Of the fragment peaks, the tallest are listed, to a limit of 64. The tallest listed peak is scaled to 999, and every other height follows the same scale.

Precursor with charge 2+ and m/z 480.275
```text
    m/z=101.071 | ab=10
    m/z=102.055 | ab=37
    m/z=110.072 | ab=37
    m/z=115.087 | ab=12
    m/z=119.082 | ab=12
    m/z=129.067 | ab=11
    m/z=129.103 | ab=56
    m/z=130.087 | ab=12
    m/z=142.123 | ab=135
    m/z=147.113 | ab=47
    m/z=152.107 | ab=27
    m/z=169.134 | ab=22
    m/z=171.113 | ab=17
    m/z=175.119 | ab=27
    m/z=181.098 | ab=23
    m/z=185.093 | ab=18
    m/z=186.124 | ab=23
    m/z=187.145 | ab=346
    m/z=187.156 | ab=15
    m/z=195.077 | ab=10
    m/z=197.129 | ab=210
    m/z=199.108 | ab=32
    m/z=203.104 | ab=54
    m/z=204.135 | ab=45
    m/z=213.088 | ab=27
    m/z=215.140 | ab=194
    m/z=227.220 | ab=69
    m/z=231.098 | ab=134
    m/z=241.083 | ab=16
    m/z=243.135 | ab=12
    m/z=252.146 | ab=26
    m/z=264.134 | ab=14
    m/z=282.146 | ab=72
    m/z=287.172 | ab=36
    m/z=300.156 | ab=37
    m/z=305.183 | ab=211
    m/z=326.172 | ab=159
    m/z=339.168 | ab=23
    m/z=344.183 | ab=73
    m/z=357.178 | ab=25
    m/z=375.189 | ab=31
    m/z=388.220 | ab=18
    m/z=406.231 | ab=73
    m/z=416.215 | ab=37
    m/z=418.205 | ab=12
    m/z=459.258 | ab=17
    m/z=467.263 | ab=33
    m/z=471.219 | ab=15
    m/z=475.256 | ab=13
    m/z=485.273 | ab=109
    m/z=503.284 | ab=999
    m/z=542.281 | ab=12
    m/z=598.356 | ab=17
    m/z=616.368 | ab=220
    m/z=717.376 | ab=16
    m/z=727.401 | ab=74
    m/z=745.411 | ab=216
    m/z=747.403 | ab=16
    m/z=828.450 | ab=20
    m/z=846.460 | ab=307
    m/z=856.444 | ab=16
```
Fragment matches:
147.11 y1
204.14 y2
305.18 y3
406.23 y4
503.28 y5
252.15 y5++
616.37 y6
745.41 y7
846.46 y8
215.14 b2
344.18 b3
129.10 y1-H2O
130.09 y1-NH3
186.12 y2-H2O
287.17 y3-H2O
388.22 y4-H2O
485.27 y5-H2O
598.36 y6-H2O
727.40 y7-H2O
828.45 y8-H2O
197.13 b2-H2O
326.17 b3-H2O
187.15 a2
171.11 internal-PT-CO
181.10 internal-PT-H2O
185.09 internal-TT-H2O
199.11 internal-PT
203.10 internal-TT
213.09 internal-TE-H2O
231.10 internal-TE
243.14 internal-EI
282.15 internal-PTT-H2O
300.16 internal-PTT
357.18 internal-PTTG
102.06 immonium E
Ranking:
1) ITEIPTTGK (almost certain, 99%)
Calculated monoisotopic mass: 958.5335 Da; Share of listed intensity explained: 86%; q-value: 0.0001; Taxon: Danio rerio; Observed mass: 958.535 Da; Order not fixed by the main ion series: none

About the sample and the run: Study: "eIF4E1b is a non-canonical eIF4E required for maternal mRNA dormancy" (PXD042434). Sample source (organism): Danio rerio. Protease: trypsin. The fragmentation method was HCD.